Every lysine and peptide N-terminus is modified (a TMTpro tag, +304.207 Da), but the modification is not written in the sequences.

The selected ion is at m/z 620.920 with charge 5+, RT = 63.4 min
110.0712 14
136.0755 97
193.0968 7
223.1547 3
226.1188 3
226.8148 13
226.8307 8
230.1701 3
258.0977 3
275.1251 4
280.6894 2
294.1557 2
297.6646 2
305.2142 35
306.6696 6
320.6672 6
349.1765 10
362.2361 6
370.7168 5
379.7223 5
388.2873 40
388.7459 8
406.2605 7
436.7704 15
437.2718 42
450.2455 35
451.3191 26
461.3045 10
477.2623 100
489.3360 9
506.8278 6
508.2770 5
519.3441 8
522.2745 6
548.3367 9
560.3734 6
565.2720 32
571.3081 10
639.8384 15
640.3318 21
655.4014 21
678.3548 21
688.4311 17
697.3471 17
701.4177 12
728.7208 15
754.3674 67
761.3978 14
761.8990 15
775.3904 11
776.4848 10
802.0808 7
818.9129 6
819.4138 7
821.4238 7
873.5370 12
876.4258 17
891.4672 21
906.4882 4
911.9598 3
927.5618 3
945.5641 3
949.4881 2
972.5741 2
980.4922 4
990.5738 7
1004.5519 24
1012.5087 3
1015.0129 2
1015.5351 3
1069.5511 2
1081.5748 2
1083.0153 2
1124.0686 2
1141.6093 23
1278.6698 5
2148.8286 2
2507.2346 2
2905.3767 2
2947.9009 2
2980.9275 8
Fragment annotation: 110.07 = Imm-H | 136.08 = Imm-Y | 275.13 = HH internal | 294.16 = GVH internal | 305.21 = cleaved tag | 362.24 = b1 | 450.25 = y3 | 477.26 = b2 | 548.34 = KD internal | 565.27 = y4 | 571.31 = y9++ | 639.84 = y10++ | 640.33 = b3 | 678.35 = y5 | 697.35 = b4 | 728.72 = y16+++ | 754.37 = b5 | 761.40 = y13++ | 761.90 = y13++ 13C | 775.39 = b16+++ | 802.08 = y18+++ | 818.91 = y14++ | 819.41 = y14++ 13C | 876.43 = y15++ | 891.47 = y7 | 911.96 = b12++ | 980.49 = b13++ | 1004.55 = y8 | 1141.61 = y9 | 1278.67 = y10
Interpretation: GDYGGYKDDSGVHHLNVLDFQR
Estimated probability: 0.99
Modifications: only the fixed ones; Chemical formula: C125[13C]14H208N34[15N]4O42; Calculated monoisotopic mass: 3099.5659 Da; Matched intensity: 62%; Bond coverage: 17 of 21; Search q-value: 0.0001; Measured neutral mass: 3099.564 Da

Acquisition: Digestion: trypsin. The data come from Orbitrap Fusion Lumos.